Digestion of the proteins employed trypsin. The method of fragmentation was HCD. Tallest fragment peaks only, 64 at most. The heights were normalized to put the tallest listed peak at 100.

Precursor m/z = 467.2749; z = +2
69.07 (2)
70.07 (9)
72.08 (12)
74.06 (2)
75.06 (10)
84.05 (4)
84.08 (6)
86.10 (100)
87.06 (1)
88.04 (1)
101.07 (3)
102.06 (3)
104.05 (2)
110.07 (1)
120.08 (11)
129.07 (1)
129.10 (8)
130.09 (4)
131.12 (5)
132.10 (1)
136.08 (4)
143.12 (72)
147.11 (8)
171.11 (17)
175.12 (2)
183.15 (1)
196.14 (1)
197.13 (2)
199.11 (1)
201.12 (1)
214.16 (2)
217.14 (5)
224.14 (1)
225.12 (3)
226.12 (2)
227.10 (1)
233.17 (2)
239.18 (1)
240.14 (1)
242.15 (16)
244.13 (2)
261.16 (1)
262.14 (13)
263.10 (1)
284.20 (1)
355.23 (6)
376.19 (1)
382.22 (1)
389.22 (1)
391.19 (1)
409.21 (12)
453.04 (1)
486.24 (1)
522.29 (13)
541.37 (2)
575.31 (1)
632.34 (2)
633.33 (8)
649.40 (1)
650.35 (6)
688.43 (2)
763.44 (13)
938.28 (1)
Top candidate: GILQLFDK
Conf.: 0.99
Mods: none
Monoisotopic mass: 932.5331 Da
Intensity explained: 80%
Neutral mass: 932.535 Da
Stretches of unproven order: G1-I2
Fragment ions:
69.07 (2) (none)
70.07 (9) (none)
72.08 (12) (none)
74.06 (2) (none)
75.06 (10) (none)
84.05 (4) (Imm-Q-NH3)
84.08 (6) (Imm-K-NH3)
86.10 (100) (Imm-L/I)
87.06 (1) (none)
88.04 (1) (Imm-D)
101.07 (3) (Imm-Q)
102.06 (3) (none)
104.05 (2) (none)
110.07 (1) (none)
120.08 (11) (Imm-F)
129.07 (1) (none)
129.10 (8) (y1-H2O)
130.09 (4) (y1-NH3)
131.12 (5) (none)
132.10 (1) (none)
136.08 (4) (none)
143.12 (72) (a2)
147.11 (8) (y1)
171.11 (17) (b2)
175.12 (2) (none)
183.15 (1) (none)
196.14 (1) (none)
197.13 (2) (none)
199.11 (1) (none)
201.12 (1) (none)
214.16 (2) (int LQ-CO)
217.14 (5) (none)
224.14 (1) (none)
225.12 (3) (none)
226.12 (2) (none)
227.10 (1) (none)
233.17 (2) (int LF-CO)
239.18 (1) (none)
240.14 (1) (none)
242.15 (16) (int LQ)
244.13 (2) (y2-H2O)
261.16 (1) (int LF)
262.14 (13) (y2)
263.10 (1) (int FD)
284.20 (1) (b3)
355.23 (6) (int ILQ)
376.19 (1) (int LFD)
382.22 (1) (y6^2)
389.22 (1) (int QLF)
391.19 (1) (y3-H2O)
409.21 (12) (y3)
453.04 (1) (none)
486.24 (1) (none)
522.29 (13) (y4)
541.37 (2) (none)
575.31 (1) (none)
632.34 (2) (y5-H2O)
633.33 (8) (y5-NH3)
649.40 (1) (none)
650.35 (6) (y5)
688.43 (2) (none)
763.44 (13) (y6)
938.28 (1) (none)